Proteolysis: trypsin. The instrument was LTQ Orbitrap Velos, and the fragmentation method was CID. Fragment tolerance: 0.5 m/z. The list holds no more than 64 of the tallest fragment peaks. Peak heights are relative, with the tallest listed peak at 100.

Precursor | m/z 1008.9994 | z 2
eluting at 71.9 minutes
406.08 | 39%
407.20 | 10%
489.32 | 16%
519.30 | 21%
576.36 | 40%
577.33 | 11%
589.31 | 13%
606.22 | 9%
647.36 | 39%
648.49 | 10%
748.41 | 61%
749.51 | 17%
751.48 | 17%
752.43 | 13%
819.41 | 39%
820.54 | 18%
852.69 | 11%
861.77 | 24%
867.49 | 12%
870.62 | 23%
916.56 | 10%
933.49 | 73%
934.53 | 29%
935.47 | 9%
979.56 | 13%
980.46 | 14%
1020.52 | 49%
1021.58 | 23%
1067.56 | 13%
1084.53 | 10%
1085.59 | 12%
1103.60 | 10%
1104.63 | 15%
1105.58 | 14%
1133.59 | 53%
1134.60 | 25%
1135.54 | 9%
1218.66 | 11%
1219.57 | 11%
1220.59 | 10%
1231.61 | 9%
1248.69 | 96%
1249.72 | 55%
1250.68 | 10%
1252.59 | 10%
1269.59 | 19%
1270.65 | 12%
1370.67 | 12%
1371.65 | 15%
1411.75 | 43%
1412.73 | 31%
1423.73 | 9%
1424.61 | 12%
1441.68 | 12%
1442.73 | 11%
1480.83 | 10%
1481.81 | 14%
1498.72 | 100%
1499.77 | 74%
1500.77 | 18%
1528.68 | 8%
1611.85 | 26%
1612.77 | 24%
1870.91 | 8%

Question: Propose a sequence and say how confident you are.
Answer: NYQISYDLSNATASGTAIK, confident, 99%

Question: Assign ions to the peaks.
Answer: y15 1498.72; y13 1248.69; y15 M+1 1499.77; y10 933.49; y8 748.41; y13 M+1 1249.72; y12 1133.59; y11 1020.52; y14 1411.75; y6 576.36; y7 647.36; b3 406.08; y9 819.41; y14 M+1 1412.73; y10 M+1 934.53; y16 1611.85; y12 M+1 1134.60; y16 M+1 1612.77; y11 M+1 1021.58; y17^2+ 870.62; b4 519.30; b11 1269.59; y9 M+1 820.54; b6-H2O 751.48; y8 M+1 749.51; y5 489.32; b8-NH3 980.46; b8-H2O 979.56; b5-NH3 589.31; b12 1370.67; b7-NH3 867.49; b11 M+1 1270.65; b13 1441.68; b13-NH3 1424.61; y6 M+1 577.33; b13 M+1 1442.73; y10-NH3 916.56; y7 M+1 648.49; b9 1084.53; b3 M+1 407.20; b11-NH3 1252.59; b5 606.22; b13-H2O 1423.73; y13-NH3 1231.61; b18 1870.91; b14 1528.68